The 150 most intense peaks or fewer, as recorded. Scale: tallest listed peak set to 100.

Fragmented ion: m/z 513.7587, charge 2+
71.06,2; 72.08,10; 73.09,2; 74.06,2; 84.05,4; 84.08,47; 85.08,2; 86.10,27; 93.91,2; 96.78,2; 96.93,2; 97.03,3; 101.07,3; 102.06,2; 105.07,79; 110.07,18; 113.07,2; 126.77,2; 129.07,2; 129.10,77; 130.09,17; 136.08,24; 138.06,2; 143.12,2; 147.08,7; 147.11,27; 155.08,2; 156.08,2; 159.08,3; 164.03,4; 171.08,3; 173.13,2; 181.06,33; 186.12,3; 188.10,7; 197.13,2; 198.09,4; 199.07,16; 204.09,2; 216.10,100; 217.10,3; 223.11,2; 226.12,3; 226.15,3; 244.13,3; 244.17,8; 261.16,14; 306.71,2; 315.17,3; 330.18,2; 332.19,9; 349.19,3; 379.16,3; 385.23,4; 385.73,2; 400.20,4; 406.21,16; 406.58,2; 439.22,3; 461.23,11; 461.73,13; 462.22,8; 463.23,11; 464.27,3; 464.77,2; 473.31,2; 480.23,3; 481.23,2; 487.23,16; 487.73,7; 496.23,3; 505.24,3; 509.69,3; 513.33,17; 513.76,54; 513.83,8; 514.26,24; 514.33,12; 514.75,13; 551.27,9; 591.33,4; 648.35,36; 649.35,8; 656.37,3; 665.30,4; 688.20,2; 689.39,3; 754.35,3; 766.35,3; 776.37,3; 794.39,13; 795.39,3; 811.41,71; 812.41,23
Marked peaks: y1 +K = 147.11; y2 +N = 261.16; y3 +A = 332.19; y4 +M = 463.23; y5 +K = 591.33; y6 +G = 648.35; y7 +Y = 811.41; y7²⁺ = 406.21; b2 +SQ = 216.10; b3 +Y = 379.16; b7 = 766.35; y1-H2O = 129.10; y1-NH3 = 130.09; y2-NH3 = 244.13; y3-NH3 = 315.17; y7-NH3 = 794.39; y8-NH3²⁺ = 461.73; b2-H2O = 198.09; b2-NH3 = 199.07; a2 = 188.10; parent-NH3²⁺ = 505.24; parent²⁺ = 513.76; GK internal = 186.12; YGK internal = 349.19; YGKM internal = 480.23; Imm-Q-NH3 = 84.05; Imm-K-NH3 = 84.08; Imm-Q = 101.07; Imm-Y = 136.08; Imm-K-NH3 13C = 85.08; b2 13C = 217.10; parent²⁺ 13C = 514.26; y7-NH3 13C = 795.39; y7 13C = 812.41
What it could be: {"SQYGKMANK": 0.99}
Mods: none
Mass error: +6.3 ppm
Share of listed intensity explained: 62%
Order not shown by the fragments: S1-Q2

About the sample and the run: The origin of the sample is Homo sapiens. Sample conditions: material: glioblastoma cell line cells. Peptides were fragmented with HCD.